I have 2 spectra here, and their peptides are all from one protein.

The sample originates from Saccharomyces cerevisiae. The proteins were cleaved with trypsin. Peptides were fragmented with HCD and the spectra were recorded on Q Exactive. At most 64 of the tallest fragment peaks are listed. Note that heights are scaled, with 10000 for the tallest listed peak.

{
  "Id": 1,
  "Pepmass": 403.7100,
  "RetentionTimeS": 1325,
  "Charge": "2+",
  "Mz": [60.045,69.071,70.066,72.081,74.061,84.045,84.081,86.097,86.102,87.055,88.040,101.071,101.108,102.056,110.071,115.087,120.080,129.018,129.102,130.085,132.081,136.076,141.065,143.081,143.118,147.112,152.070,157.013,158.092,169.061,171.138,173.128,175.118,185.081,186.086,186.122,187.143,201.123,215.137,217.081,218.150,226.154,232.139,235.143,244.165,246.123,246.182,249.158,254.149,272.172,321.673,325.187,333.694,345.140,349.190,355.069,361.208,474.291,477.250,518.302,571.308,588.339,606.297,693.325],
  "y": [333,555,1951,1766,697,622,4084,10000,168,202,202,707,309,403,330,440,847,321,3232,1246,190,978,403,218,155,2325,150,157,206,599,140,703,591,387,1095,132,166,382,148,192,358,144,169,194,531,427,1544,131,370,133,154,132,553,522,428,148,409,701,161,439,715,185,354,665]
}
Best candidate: ISEQMAK
Probability correct: 0.90
Fragment ions: {"86.10": "imm. L/I", "84.08": "imm. K-NH3", "129.10": "y1-H2O", "147.11": "y1", "130.09": "y1-NH3", "101.07": "imm. Q", "173.13": "a2", "693.33": "y6", "84.05": "imm. E-H2O", "345.14": "internal-SEQ", "349.19": "y3", "102.06": "imm. E", "201.12": "b2", "218.15": "y2", "606.30": "y5", "60.05": "imm. S", "101.11": "imm. K", "477.25": "y4"}

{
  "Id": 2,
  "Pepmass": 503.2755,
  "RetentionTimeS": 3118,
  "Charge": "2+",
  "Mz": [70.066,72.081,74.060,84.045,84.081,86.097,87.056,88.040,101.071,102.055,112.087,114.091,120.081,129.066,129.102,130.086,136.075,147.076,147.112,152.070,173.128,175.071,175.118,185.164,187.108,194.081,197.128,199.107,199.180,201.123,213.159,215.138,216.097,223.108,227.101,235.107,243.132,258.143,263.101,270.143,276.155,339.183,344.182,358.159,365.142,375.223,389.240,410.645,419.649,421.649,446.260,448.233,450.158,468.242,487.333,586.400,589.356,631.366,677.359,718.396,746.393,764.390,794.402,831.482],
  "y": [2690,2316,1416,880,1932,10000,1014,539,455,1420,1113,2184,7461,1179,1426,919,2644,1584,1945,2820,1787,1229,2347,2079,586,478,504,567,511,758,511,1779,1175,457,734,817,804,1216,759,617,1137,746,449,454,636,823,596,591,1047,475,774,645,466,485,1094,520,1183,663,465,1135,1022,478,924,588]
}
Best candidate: SSLETIVEK
Probability correct: 0.99
Fragment ions: {"86.10": "imm. L/I", "72.08": "imm. V", "147.11": "y1", "84.08": "imm. K-NH3", "147.08": "a2", "129.10": "y1-H2O", "102.06": "imm. E", "74.06": "imm. T", "175.07": "b2", "258.14": "y2-H2O", "589.36": "y5", "276.16": "y2", "718.40": "y6", "130.09": "y1-NH3", "84.05": "imm. E-H2O", "375.22": "y3", "270.14": "b3-H2O", "831.48": "y7", "344.18": "internal-LET"}

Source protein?
Nucleolar protein NET1 (NET1, P47035).

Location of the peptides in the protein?
SSLETIVEK (496-504), ISEQMAK (791-797).

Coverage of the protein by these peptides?
That is 16 of 1189 residues, so 1%.